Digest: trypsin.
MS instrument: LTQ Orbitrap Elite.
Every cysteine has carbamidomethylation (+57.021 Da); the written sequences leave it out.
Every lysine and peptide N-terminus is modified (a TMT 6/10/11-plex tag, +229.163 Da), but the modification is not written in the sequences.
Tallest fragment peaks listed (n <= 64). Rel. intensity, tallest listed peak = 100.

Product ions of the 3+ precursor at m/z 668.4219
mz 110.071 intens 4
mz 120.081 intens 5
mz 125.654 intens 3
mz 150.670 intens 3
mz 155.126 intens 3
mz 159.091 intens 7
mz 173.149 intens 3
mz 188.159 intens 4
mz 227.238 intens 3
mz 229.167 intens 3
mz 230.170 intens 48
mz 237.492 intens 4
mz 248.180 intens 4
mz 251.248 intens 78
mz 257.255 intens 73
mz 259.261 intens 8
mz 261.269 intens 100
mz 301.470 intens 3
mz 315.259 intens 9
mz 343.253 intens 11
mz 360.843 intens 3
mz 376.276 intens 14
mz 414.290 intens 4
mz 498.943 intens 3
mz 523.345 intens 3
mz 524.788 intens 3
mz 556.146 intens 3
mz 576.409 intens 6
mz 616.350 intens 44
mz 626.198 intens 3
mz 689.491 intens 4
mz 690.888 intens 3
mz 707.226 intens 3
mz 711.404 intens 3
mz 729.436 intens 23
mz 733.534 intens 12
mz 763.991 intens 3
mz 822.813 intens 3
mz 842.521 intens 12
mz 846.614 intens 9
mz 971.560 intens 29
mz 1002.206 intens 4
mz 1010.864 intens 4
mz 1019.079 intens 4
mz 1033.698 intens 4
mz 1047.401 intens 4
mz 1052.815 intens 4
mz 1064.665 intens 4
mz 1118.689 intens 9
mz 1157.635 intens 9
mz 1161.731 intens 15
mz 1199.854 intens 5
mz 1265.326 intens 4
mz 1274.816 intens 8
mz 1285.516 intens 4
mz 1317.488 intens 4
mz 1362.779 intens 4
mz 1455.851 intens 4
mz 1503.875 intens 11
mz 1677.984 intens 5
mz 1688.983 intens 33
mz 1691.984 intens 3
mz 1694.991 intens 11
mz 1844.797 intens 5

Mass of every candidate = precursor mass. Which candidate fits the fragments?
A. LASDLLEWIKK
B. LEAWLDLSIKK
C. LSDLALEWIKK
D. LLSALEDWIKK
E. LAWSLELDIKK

Result: A, LASDLLEWIKK.

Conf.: 99%
Annotated peaks: y1 +K 376.276 | y2 +K 733.534 | y3 +I 846.614 | y5 +EW 1161.731 | y6 +L 1274.816 | b1 +L 343.253 | b2 +A 414.290 | b4 +SD 616.350 | b5 +L 729.436 | b6 +L 842.521 | b7 +E 971.560 | b8 +W 1157.635 | a1 315.259 | immonium W 159.091 | intact tag 230.170